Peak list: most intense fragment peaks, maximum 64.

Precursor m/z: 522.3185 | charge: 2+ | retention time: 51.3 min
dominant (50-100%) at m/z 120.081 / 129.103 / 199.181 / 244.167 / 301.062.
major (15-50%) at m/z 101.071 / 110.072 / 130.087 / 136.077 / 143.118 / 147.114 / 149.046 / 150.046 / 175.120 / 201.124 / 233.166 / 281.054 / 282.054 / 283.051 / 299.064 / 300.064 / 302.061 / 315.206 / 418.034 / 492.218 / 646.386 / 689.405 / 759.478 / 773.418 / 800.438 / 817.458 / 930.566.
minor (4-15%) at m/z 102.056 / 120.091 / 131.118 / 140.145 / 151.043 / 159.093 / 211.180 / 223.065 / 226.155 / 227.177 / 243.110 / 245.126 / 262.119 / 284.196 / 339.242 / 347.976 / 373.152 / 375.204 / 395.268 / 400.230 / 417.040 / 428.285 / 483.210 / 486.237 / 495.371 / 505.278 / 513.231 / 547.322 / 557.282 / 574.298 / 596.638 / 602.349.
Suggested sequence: LLQNFLAPK 99%
Mods: none | Chemical formula: C50H82N12O12 | Explained intensity: 40% | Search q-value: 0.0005 | Precursor neutral mass: 1042.622 Da | Order not fixed by the main ion series: N4-F5
Fragment ions: 120.081 immonium F; 199.181 a2+; 129.103 y1-H2O+; 244.167 y2+; 817.458 y7+; 101.071 immonium Q; 315.206 y3+; 147.114 y1+; 800.438 y7-NH3+; 689.405 y6+; 130.087 y1-NH3+; 227.177 b2+; 428.285 y4+; 226.155 y2-H2O+; 375.204 int. NFL

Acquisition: The sample was prepared from Saccharomyces cerevisiae. Recorded for this sample: material: mitochondria; genotype: wild type; method: Orbitrap Exploris 480, DDA positive mode. The enzyme used for digestion was trypsin. Peptides were fragmented with HCD.